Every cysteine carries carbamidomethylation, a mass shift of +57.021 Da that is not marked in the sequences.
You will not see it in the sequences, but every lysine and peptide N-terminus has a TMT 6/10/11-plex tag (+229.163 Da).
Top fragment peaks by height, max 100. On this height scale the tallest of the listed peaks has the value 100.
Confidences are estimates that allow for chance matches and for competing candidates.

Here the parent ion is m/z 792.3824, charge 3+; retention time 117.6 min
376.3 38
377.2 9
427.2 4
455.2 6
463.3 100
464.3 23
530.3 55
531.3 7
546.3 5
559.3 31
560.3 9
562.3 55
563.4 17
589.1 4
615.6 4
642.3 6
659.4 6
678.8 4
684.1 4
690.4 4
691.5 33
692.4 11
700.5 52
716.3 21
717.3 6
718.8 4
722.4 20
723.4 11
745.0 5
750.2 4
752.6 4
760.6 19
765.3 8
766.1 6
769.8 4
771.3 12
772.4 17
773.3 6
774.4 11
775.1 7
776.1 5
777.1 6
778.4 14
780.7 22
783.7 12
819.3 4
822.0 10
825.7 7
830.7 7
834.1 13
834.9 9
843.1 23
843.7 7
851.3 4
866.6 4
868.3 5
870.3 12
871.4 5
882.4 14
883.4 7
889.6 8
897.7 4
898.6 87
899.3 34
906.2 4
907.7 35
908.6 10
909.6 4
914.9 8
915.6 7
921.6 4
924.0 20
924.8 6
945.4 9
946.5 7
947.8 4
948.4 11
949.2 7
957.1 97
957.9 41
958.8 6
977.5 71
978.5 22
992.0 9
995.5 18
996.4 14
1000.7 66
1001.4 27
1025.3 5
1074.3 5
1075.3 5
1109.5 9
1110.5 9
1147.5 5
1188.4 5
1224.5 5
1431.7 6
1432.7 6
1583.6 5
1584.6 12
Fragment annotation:
- y1+ +K, 376.3
- y2+ +S, 463.3
- y3+ +V, 562.3
- y4+ +E, 691.5
- y6+ +ET, 921.6
- b3+ +ETV, 559.3
- b4+ +Y, 722.4
- b5+ +C, 882.4
- b6+ +L, 995.5
- b7+ +N, 1109.5
- b8+ +D, 1224.5
- b11+ +DDE, 1583.6
- b12++ +T, 843.1
- b13++ +E, 907.7
- b14++ +V, 957.1
- b15++ +S, 1000.7
- y5-H2O+, 774.4
- b6-H2O+, 977.5
- b10-H2O++, 718.8
- b12-H2O++, 834.1
- b13-H2O++, 898.6
- y1+ 13C, 377.2
- y2+ 13C, 464.3
- b3+ 13C, 560.3
- y3+ 13C, 563.4
- y4+ 13C, 692.4
- b4+ 13C, 723.4
- b5+ 13C, 883.4
- b6-H2O+ 13C, 978.5
- b6+ 13C, 996.4
Candidate: ETVYCLNDDDETEVSK [very high, 99%]
Modified residues: only the fixed ones; Elemental formula: C94[13C]8H161N21[15N]2O39S; Monoisotopic mass: 2374.1252 Da; Precursor error: +0.1 ppm; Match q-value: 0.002; Protein match: X-ray repair cross-complementing protein 5 (Xrcc5, P27641); Location: 292-307; Precursor neutral mass: 2374.125 Da; Order taken from the database: E1-V3

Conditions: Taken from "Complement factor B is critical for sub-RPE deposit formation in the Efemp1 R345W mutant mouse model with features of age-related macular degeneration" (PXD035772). Origin (species): Mus musculus. Proteolysis: trypsin. Spectra were recorded on Orbitrap Fusion Lumos using CID fragmentation. Low-resolution MS/MS; allow 0.5 m/z on fragment masses.